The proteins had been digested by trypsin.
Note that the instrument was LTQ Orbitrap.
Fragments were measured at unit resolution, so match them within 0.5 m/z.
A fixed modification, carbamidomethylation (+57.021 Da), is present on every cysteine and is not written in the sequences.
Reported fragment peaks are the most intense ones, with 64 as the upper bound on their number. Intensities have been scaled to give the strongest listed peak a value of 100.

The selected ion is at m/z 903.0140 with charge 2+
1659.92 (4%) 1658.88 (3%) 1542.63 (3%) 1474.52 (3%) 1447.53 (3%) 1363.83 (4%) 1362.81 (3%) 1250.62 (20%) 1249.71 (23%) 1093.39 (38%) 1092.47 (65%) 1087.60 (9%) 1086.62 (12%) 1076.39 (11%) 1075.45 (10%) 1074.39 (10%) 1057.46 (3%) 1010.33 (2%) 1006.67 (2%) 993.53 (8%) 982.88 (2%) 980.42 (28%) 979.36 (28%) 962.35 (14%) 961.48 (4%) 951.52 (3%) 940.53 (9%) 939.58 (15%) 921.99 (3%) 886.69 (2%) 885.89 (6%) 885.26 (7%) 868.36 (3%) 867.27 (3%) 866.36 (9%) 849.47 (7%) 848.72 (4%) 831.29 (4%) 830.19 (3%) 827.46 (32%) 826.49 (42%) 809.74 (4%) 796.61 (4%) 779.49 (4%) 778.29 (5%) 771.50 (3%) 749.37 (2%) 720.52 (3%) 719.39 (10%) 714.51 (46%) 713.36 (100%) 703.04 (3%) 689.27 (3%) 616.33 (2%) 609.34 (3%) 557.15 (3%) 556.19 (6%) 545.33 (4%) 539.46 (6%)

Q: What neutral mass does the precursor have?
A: Using (m/z − 1.00728) × 2, the mass is 1804.013 Da.

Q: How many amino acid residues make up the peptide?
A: It has 17 residues.

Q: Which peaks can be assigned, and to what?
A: y5 at 545.33, b6 at 556.19, y6 at 616.33, y7 at 713.36, y7 M+1 at 714.51, b7 at 719.39, b7 M+1 at 720.52, y8 at 826.49, b8-NH3 at 849.47, b8 at 866.36, b8 M+1 at 867.27, y9 at 939.58, y9 M+1 at 940.53, a9 at 951.52, b9-H2O at 961.48, b9-NH3 at 962.35, b9 at 979.36, y10 at 1086.62, y10 M+1 at 1087.60, b10 at 1092.47, b10 M+1 at 1093.39, y11 at 1249.71, y11 M+1 at 1250.62, y12 at 1362.81, b16 at 1658.88

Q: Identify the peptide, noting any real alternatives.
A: AVSNAIYFLLPAGEIVK (prob. 99%)

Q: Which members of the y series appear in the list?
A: y5, y6, y7, y8, y9, y10, y11 and y12.